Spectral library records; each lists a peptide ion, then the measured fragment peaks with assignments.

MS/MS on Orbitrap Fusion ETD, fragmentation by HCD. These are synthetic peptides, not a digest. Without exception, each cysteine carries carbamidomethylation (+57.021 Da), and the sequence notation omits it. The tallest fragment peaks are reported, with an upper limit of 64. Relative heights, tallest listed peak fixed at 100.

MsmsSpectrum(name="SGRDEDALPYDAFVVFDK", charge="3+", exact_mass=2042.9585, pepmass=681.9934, ms2=[(844.378, 100, "b8"), (731.294, 90, "b7"), (600.800, 47, "y10++"), (940.477, 38, "y8"), (1200.593, 36, "y10"), (816.383, 35, "a8"), (660.257, 33, "b6"), (233.128, 30, "int(PY-CO)"), (376.150, 25, "int(PYD)"), (1103.541, 22, "y9"), (409.206, 19, "y3"), (508.275, 15, "y4"), (825.444, 14, "y7"), (754.413, 14, "y6"), (120.081, 13, "imm F"), (261.123, 11, "int(PY)"), (693.321, 11, "int(PYDAFV)"), (447.185, 11, "int(PYDA)"), (607.343, 10, "y5"), (129.102, 10, "y1-H2O"), (594.256, 10, "int(PYDAF)"), (136.076, 8, "imm Y"), (408.695, 8), (147.113, 7, "y1"), (433.209, 7, "int(DAFV)"), (366.152, 6, "b7++"), (175.118, 6), (792.391, 6), (262.139, 5, "y2"), (187.107, 5), (400.184, 5), (532.275, 5), (352.154, 5), (199.180, 5), (201.123, 4), (244.166, 4), (1054.497, 4), (178.212, 4), (703.302, 4, "a7"), (334.140, 4, "int(DAF)"), (215.140, 4), (110.071, 4), (243.114, 4), (147.417, 3), (660.372, 3), (665.322, 2), (566.266, 2), (364.664, 2), (130.086, 2, "y1-NH3"), (471.218, 2, "b9++"), (413.689, 2, "b8-H2O++"), (147.405, 2), (211.144, 2, "int(LP)"), (169.133, 2), (159.091, 2), (828.353, 2), (713.284, 2, "b7-H2O"), (644.266, 2), (673.373, 2), (952.505, 2), (215.102, 2), (318.182, 2, "int(AFV)"), (173.128, 2), (157.133, 2)])
P(correct): 99%

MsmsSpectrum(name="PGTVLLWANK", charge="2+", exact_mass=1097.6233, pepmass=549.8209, ms2=[(744.437, 100, "y6"), (1001.578, 70, "y9"), (120.081, 63), (518.272, 57, "y4"), (540.814, 53, "prec-H2O++"), (129.102, 50, "y1-H2O"), (631.359, 48, "y5"), (256.130, 38, "b3"), (155.081, 37, "b2"), (136.076, 35), (673.401, 34), (944.558, 33, "y8"), (857.517, 33), (332.193, 33, "y3"), (147.113, 32, "y1"), (110.071, 31), (355.198, 30, "b4"), (261.155, 30, "y2"), (207.113, 28), (843.507, 28, "y7"), (215.138, 26), (286.139, 25), (238.119, 22, "b3-H2O"), (337.186, 22, "b4-H2O"), (243.134, 22), (201.123, 22, "int(TV)"), (327.203, 21, "a4"), (235.106, 18), (581.367, 18, "b6"), (191.118, 17), (169.133, 17), (468.282, 16, "b5"), (130.086, 16, "y1-NH3"), (645.324, 15), (197.128, 15), (945.520, 13), (560.315, 13), (235.144, 12), (309.190, 12), (226.119, 12), (178.211, 11), (233.165, 11), (563.358, 11, "b6-H2O"), (159.092, 11, "imm W"), (157.134, 11), (173.129, 11, "int(TV-CO)"), (183.149, 11), (199.181, 11), (156.077, 10), (187.108, 10), (127.087, 10, "a2"), (251.150, 10), (175.119, 10), (189.069, 10), (217.134, 6), (767.411, 6), (986.553, 6), (674.346, 6), (185.128, 6), (838.460, 6), (364.234, 6), (143.117, 5), (356.218, 5), (204.134, 5)])
P(correct): 99%

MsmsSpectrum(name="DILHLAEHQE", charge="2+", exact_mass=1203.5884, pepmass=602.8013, ms2=[(432.204, 100, "y7++"), (201.123, 98, "a2"), (726.342, 94, "y6"), (863.400, 80, "y7"), (488.745, 76, "y8++"), (229.118, 75, "b2"), (110.071, 72, "imm H"), (479.262, 66, "b4"), (613.257, 64, "y5"), (594.288, 59, "prec-NH3++"), (792.425, 56, "b7"), (258.109, 54, "y2-H2O"), (529.274, 53, "b9++"), (473.759, 48), (413.178, 43, "y3"), (592.346, 43, "b5"), (929.487, 42, "b8"), (259.092, 41, "y2-NH3"), (976.487, 34, "y8"), (251.150, 33, "int(LH)"), (465.245, 30, "b8++"), (276.119, 29, "y2"), (663.384, 27, "b6"), (593.795, 26, "prec-H2O++"), (901.493, 26, "a8"), (451.258, 26), (423.692, 26, "y7-NH3++"), (120.081, 24), (358.677, 20), (709.315, 20, "y6-NH3"), (217.082, 20), (515.279, 19), (101.071, 19, "imm Q"), (588.288, 19), (538.279, 18), (244.092, 17), (846.369, 17, "y7-NH3"), (545.289, 14, "y9++"), (579.288, 14), (415.220, 14), (480.234, 13, "y8-NH3++"), (129.102, 13), (466.204, 13, "int(AEHQ)"), (701.377, 12), (596.235, 12, "y5-NH3"), (189.087, 12), (873.421, 12), (223.155, 11, "int(LH-CO)"), (542.222, 11, "y4"), (199.180, 11, "int(IL-CO)"), (147.112, 11), (241.081, 11), (364.234, 11, "int(ILH)"), (564.342, 11, "a5"), (219.112, 10), (178.218, 10), (760.414, 9), (227.175, 9, "int(IL)"), (175.118, 9), (716.342, 9), (338.144, 8, "int(AEH)"), (614.252, 7, "y5 M+1"), (853.446, 7), (330.168, 6)])
P(correct): 99%

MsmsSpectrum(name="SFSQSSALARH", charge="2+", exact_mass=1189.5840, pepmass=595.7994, ms2=[(741.400, 100, "y7"), (207.113, 95, "a2"), (586.809, 73), (956.490, 70, "y9"), (654.368, 50, "y6"), (478.749, 49, "y9++"), (235.107, 45, "b2"), (215.139, 38), (948.499, 36), (819.453, 31), (869.456, 28, "y8"), (706.372, 27), (567.336, 25, "y5"), (156.077, 24, "y1"), (216.097, 23, "int(SQ)"), (383.215, 22, "y3"), (929.384, 21), (496.299, 20, "y4"), (577.331, 18), (469.744, 17, "y9-H2O++"), (1035.530, 16, "b10"), (426.719, 16, "y8-NH3++"), (243.133, 14), (197.128, 14), (465.747, 13), (235.143, 12), (322.140, 12, "b3"), (354.168, 11), (372.179, 11), (452.225, 11), (474.753, 11), (939.468, 11, "y9-NH3"), (312.178, 10, "y2"), (426.228, 10, "y8-H2O++"), (225.123, 10), (120.081, 9, "imm F"), (604.338, 9), (304.128, 9, "b3-H2O"), (110.071, 8, "imm H"), (577.801, 8), (461.238, 8), (578.281, 7), (552.286, 7, "y10++"), (801.427, 7), (102.055, 6), (432.185, 6, "b4-H2O"), (136.076, 6), (688.357, 6), (852.428, 6, "y8-NH3"), (930.487, 6), (410.233, 6), (303.131, 6, "int(SQS)"), (938.482, 6, "y9-H2O"), (321.156, 5), (129.102, 5), (198.087, 5, "int(SQ-H2O)"), (105.066, 5), (339.167, 5), (450.201, 5, "b4"), (147.112, 4), (476.283, 4), (101.071, 4, "imm Q"), (285.121, 4, "int(SQS-H2O)"), (786.425, 4)])
P(correct): 99%